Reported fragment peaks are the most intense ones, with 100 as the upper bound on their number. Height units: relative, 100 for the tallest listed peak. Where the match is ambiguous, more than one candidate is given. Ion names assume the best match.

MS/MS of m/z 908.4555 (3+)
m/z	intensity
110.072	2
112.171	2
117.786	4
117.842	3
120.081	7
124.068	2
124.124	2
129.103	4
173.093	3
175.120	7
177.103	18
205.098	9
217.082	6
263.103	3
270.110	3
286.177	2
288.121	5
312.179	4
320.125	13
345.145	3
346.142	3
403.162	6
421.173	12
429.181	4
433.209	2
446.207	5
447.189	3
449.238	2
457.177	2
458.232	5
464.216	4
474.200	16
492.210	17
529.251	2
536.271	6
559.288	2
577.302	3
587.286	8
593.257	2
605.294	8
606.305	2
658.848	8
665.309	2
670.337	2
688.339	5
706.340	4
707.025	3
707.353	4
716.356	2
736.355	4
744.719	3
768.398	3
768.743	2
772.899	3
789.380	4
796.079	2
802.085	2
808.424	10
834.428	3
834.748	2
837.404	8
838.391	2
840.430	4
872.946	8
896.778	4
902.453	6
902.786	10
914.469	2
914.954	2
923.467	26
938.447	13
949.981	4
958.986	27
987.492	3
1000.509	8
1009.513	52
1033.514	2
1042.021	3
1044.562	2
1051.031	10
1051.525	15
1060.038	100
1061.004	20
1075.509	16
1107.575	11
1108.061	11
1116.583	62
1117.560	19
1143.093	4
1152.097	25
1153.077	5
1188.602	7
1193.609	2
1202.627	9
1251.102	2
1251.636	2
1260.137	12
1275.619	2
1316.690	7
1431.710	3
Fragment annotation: 110.072: imm(H), 120.081: imm(F), 173.093: int(TA), 175.120: y1, 177.103: a2, 205.098: b2, 217.082: int(DT), 263.103: int(FD), 270.110: int(DTA-H2O), 286.177: int(TAL), 288.121: int(DTA), 312.179: y2, 320.125: b3, 403.162: b4-H2O, 421.173: b4, 449.238: y3, 464.216: a5, 474.200: b5-H2O, 492.210: b5, 529.251: y9-H2O 2+, 536.271: y4, 577.302: a6, 587.286: b6-H2O, 605.294: b6, 658.848: y11 2+, 665.309: y5, 688.339: b7-H2O, 706.340: b7, 707.353: y12-H2O 2+, 716.356: y12 2+, 736.355: y6, 772.899: y13 2+, 789.380: b8-H2O, 802.085: y22 3+, 808.424: y14 2+, 837.404: y7, 840.430: y23 3+, 872.946: y15 2+, 902.453: p-H2O 3+, 902.786: p-NH3 3+, 914.469: y16-H2O 2+, 914.954: y16-NH3 2+, 923.467: y16 2+, 938.447: y8, 949.981: y17-H2O 2+, 958.986: y17 2+, 1000.509: y18-H2O 2+, 1009.513: y18 2+, 1051.031: y19-H2O 2+, 1051.525: y19-NH3 2+, 1060.038: y19 2+, 1075.509: y9, 1107.575: y20-H2O 2+, 1108.061: y20-NH3 2+, 1116.583: y20 2+, 1143.093: y21-H2O 2+, 1152.097: y21 2+, 1188.602: y10, 1193.609: y22-H2O 2+, 1202.627: y22 2+, 1260.137: y23 2+, 1316.690: y11, 1431.710: y12
Matches:
- GFDTALTTATEALDKLHTTAESHHR (0.99)
Mods: none
Elemental formula: C116H183N35O41
Calculated mass: 2722.3311 Da
Mass error: +5.0 ppm
Matched intensity: 83%
Backbone bonds with an ion: 23 of 24
Order taken from the database: G1-F2

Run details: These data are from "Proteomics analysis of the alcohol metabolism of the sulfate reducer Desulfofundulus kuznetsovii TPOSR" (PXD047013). The sample was prepared from Desulfofundulus sp. TPOSR. Cell pellets sonicated in Tris-HCl, reduced (DTT), denatured (urea), alkylated (acrylamide), protein aggregation capture on magnetic beads, trypsin digestion, C8 cleanup; nanoLC C18 50 min gradient, Orbitrap Exploris 480 MS/MS, label-free quantification. Recorded for this sample: strain: TPOSR (DSM 110707); genome: GCF_011393055.1; material: cells; treatment: lactate (20 mM) as electron donor; time: mid-exponential phase. The peptides result from digestion with trypsin. Which instrument and fragmentation? Orbitrap Exploris 480 and HCD.